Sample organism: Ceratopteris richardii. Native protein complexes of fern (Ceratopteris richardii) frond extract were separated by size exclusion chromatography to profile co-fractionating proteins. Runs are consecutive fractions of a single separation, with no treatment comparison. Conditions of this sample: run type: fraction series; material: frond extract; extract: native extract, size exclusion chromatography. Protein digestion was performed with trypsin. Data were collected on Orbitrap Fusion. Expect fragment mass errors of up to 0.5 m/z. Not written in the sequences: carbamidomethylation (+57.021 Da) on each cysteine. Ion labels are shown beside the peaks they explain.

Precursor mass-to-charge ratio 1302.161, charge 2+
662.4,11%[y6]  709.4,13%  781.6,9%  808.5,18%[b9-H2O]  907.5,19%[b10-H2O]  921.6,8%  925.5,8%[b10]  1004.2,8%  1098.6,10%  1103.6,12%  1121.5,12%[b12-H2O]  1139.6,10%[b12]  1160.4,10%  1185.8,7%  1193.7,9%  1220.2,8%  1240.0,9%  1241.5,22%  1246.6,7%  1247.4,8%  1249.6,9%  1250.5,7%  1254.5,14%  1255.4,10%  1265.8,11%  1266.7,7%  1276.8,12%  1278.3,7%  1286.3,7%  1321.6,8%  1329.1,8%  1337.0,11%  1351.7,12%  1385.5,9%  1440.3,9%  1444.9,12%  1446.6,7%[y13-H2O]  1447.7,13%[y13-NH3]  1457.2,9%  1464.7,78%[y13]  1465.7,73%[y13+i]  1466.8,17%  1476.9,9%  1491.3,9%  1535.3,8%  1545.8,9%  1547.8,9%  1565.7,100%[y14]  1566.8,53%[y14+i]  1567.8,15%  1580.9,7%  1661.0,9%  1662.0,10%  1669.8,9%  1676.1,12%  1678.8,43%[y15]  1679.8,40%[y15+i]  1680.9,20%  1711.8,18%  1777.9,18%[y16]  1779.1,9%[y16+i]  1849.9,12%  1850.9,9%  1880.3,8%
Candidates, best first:
1. VSAPVSDVAVLTPENFDSIALDESK - 60%
2. other - 40%